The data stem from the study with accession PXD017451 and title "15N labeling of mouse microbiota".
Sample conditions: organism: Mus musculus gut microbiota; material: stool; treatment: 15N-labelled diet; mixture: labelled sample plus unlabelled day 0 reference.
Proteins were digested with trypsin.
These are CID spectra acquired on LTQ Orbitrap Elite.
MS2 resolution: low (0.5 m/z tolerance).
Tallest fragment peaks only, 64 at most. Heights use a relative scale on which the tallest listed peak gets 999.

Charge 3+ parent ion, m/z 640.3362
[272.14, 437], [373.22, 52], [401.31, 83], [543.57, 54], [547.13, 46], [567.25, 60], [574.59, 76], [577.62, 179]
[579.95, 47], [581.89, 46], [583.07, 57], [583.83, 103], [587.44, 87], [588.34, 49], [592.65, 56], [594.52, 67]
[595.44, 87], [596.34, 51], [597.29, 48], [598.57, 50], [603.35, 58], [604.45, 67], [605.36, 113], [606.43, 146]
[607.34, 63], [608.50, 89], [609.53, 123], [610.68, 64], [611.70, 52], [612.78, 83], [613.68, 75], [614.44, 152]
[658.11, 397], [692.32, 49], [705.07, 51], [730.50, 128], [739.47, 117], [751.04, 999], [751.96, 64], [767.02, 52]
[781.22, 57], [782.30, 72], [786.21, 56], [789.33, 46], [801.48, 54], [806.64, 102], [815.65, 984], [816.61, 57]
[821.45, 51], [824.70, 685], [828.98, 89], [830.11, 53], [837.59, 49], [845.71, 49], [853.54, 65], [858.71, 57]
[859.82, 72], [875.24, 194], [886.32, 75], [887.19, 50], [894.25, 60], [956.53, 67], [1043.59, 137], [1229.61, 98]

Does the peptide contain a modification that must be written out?
No, none to report.

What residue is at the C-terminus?
R (arginine).

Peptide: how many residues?
Its length is 16 residues.

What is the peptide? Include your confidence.
GLTFWSPNVNIFRDPR
Est. probability: 99%

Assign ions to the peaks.
y12(2+) 751.04, b14-H2O(2+) or y13-H2O(2+) 815.65, y13(2+) or b14(2+) 824.70, y2 or b3 272.14, y11(2+) 658.11, y14(2+) 875.24, y10(2+) 614.44, b11-H2O(2+) 606.43, b5 605.36, y14(3+) 583.83, b11 1229.61, b4-H2O 401.31, b13(2+) 767.02, b6 692.32, b7 789.33

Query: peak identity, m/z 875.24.
It is y14(2+) at m/z 875.24: the last 14 residues (TFWSPNVNIFRDPR), charge 2+.

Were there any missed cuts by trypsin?
1 (after R13).

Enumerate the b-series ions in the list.
b5, b6, b7, b11 and b13.